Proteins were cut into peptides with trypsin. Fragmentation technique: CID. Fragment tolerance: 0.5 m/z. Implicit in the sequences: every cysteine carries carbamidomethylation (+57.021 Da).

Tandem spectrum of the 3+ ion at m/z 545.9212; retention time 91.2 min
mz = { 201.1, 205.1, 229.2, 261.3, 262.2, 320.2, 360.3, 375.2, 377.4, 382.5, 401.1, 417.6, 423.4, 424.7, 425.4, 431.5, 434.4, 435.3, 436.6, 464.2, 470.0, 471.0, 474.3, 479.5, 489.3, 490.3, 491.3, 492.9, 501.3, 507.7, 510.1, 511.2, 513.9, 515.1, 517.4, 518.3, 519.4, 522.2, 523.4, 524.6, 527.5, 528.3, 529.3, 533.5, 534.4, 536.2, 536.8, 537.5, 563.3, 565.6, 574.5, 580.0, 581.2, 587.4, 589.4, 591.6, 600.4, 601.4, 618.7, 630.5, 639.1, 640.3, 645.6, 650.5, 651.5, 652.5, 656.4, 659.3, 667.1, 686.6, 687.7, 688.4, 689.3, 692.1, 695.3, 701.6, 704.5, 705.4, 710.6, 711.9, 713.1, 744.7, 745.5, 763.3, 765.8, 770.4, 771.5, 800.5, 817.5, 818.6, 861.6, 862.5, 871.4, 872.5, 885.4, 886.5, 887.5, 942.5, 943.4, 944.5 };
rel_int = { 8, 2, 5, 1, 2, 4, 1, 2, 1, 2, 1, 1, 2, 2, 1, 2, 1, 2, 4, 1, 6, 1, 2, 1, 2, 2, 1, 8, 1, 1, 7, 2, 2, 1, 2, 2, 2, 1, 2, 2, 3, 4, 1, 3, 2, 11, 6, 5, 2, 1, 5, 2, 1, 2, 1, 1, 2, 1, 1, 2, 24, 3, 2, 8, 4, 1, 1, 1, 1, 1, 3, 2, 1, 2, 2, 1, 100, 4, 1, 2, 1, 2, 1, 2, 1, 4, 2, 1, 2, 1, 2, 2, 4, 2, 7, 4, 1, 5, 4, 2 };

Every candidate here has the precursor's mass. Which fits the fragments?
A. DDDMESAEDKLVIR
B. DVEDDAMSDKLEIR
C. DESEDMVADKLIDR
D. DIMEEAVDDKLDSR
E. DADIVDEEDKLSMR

DIMEEAVDDKLDSR, candidate D. The b and y ion matches total 5 for A, 4 for B, 1 for C, 16 for D and 4 for E.

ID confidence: almost certain, 99%
Marked peaks: a2 at 201.1, b2 at 229.2, b4 at 489.3, y4 at 490.3, y11^2 at 639.1, y12^2 at 704.5